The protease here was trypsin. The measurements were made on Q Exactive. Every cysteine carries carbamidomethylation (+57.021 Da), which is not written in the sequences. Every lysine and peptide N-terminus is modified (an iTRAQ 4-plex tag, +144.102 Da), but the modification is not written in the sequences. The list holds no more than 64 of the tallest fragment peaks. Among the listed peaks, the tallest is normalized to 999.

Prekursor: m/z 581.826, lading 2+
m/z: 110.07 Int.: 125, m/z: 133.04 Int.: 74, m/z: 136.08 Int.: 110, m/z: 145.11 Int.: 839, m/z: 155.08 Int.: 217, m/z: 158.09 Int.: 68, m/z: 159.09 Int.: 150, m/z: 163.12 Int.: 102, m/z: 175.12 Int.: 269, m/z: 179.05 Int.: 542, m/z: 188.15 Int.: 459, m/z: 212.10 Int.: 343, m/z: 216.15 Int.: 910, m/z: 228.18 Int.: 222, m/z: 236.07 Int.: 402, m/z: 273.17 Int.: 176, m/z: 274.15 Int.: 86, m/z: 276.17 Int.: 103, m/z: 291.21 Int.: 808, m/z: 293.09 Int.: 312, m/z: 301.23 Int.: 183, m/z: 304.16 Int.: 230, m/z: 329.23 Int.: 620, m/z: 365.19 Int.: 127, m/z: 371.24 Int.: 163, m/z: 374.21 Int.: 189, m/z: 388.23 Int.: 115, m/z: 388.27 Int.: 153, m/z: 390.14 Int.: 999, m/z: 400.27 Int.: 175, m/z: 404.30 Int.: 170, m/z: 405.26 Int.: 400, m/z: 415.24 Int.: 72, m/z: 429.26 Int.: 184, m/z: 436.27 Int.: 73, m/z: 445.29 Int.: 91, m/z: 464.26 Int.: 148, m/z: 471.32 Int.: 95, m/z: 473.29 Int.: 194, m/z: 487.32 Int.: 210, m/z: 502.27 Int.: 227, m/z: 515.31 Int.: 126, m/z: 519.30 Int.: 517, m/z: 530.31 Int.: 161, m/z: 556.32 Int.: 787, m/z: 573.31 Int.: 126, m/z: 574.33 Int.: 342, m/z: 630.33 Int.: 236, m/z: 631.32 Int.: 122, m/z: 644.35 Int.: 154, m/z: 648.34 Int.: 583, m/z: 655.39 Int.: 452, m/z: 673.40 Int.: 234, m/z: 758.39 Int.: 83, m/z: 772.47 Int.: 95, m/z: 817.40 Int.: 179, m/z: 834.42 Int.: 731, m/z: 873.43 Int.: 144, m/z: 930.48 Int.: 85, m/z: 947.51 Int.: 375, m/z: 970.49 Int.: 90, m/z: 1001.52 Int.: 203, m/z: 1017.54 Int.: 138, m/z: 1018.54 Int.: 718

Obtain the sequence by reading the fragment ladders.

The neutral mass is 1161.637 Da for the 2+ precursor at m/z 581.826.

y series, read from the C-terminus, starting from water plus a proton (19.018):
y1 291.21: +272.19 = K(+144.10)
y2 405.26: +114.05 = N
y3 519.30: +114.04 = N
y4 648.34: +129.04 = E
y5 834.42: +186.08 = W
y6 947.51: +113.09 = L/I
Remaining mass between the last y ion and MH+: 215.13 = A with the terminal +144.10

From a start of one proton (1.007), the b ions read from the N-terminal end:
b1 216.15: +215.14 = A with the terminal +144.10
b2 329.23: +113.08 = L/I
b3 515.31: +186.08 = W
b4 644.35: +129.04 = E
b5 758.39: +114.04 = N
How far from the last b ion to MH+ minus water? 386.24 = a gap consistent with K(+144.10) + N

It matches ALWENNK, which is 1161.639 Da by calculation. Note that the steps do not separate L from I.

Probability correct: 0.99
Assigned peaks: y1 at 291.21; y2 at 405.26; y3 at 519.30; y4 at 648.34; y5 at 834.42; y6 at 947.51; b1 at 216.15; b2 at 329.23; b3 at 515.31; b4 at 644.35; b5 at 758.39; y2-NH3 at 388.23; y3-NH3 at 502.27; y4-H2O at 630.33; y4-NH3 at 631.32; y5-NH3 at 817.40; y6-NH3 at 930.48; a1 at 188.15; a2 at 301.23; a3 at 487.32; p-NH3²⁺ at 573.31; imm W at 159.09; tag ion at 145.11